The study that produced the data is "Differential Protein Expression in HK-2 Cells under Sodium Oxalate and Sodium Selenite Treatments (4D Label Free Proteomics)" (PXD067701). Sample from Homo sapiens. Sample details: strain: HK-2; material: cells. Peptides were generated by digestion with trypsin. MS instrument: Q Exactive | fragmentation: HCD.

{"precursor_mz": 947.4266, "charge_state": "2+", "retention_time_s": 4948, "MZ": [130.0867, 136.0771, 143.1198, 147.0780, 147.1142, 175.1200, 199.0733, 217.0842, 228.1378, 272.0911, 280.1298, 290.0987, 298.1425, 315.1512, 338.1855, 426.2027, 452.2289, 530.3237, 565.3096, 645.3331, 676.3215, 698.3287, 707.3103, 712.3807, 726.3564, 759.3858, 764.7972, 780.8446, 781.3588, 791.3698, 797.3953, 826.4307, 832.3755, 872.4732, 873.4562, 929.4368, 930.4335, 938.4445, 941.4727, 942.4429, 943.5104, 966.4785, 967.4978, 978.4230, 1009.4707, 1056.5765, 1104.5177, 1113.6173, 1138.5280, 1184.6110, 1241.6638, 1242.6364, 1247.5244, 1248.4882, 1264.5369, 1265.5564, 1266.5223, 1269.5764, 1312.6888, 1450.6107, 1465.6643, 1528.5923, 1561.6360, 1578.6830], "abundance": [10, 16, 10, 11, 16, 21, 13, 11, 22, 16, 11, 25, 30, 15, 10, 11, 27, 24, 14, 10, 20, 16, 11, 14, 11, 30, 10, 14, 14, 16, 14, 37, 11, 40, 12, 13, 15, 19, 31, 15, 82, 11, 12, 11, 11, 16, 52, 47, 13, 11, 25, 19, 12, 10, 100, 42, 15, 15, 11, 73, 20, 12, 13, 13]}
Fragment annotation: y1 (175.1200), y2 (338.1855), y3 (452.2289), y4 (565.3096), y5 (712.3807), y6 (826.4307), y8 (1104.5177), y9 (1264.5369), y10 (1450.6107), y11 (1578.6830), b2 (217.0842), y9-NH3 (1247.5244), y11-NH3 (1561.6360), y11-H2O++ (780.8446), b2-H2O (199.0733), b3-H2O (298.1425), b4-H2O (426.2027), immonium Y (136.0771)
Top hit: ESVQWC(+57.02)YDNFINYR (99%)
Formula: C85H116N22O26S
Explained intensity: 36%
Bonds covered: 11 of 13
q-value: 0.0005
Protein match: ATP-dependent RNA helicase DHX15 (DHX15, O43143)
Location: 639-652
Precursor neutral mass: 1892.839 Da
Specificity: one end was not made by the enzyme
Residues whose order the peaks leave open: E1-S2, Y7-D8